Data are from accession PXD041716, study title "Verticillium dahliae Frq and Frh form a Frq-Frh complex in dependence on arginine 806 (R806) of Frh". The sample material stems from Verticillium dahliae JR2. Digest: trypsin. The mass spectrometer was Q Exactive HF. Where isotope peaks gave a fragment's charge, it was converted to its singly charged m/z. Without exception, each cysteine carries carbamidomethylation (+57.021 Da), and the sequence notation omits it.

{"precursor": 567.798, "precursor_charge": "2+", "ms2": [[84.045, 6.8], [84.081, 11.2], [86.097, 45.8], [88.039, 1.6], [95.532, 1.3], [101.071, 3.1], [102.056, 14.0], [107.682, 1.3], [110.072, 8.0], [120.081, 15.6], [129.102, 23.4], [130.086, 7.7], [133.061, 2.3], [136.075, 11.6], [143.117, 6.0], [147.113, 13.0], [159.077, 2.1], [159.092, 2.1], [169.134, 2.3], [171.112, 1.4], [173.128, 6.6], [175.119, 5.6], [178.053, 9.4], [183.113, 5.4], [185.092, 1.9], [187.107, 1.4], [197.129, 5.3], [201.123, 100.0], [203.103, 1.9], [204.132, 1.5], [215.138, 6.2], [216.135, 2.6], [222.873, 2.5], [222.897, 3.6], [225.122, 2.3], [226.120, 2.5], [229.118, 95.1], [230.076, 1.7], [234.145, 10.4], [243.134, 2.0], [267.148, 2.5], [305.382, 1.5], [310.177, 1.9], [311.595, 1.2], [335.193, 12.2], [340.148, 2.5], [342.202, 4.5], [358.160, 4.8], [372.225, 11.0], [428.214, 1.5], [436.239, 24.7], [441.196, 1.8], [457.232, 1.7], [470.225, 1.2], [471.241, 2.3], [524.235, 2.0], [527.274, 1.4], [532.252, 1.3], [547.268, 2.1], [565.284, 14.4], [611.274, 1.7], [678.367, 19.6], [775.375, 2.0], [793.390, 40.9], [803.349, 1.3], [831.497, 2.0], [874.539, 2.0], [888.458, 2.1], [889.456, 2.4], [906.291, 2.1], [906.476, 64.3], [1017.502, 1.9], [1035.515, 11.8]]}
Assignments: y1+ +K (147.113) | y2+ +S (234.145) | y3+ +T (335.193) | y4+ +T (436.239) | y5+ +E (565.284) | y6+ +L (678.367) | y7+ +D (793.390) | y8+ +I (906.476) | y9+ +E (1035.515) | b2+ +VE (229.118) | b3+ +I (342.202) | b4+ +D (457.232) | y1-H2O+ (129.102) | y1-NH3+ (130.086) | y2-H2O+ (216.135) | y5-H2O+ (547.268) | y7-H2O+ (775.375) | y8-H2O+ (888.458) | y8-NH3+ (889.456) | y9-H2O+ (1017.502) | a2+ (201.123) | int. TT-H2O (185.092) | int. TT (203.103) | int. EI-CO (215.138) | int. EI-H2O (225.122) | int. EI (243.134) | int. EID-H2O (340.148) | int. EID (358.160) | imm E-H2O (84.045) | imm K-NH3 (84.081) | imm L/I (86.097) | imm D (88.039) | imm E (102.056)
Suggested sequence: VEIDLETTSK
Certainty: very high, 99%
Mods: none | Molecular formula: C48H83N11O20 | Share of listed intensity explained: 80% | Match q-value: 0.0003 | Protein match: Leukotriene A(4) hydrolase (BJF96_g2708, A0A2J8CB68) | Residues: 102-111 | Organism: Verticillium dahliae | Measured neutral mass: 1133.581 Da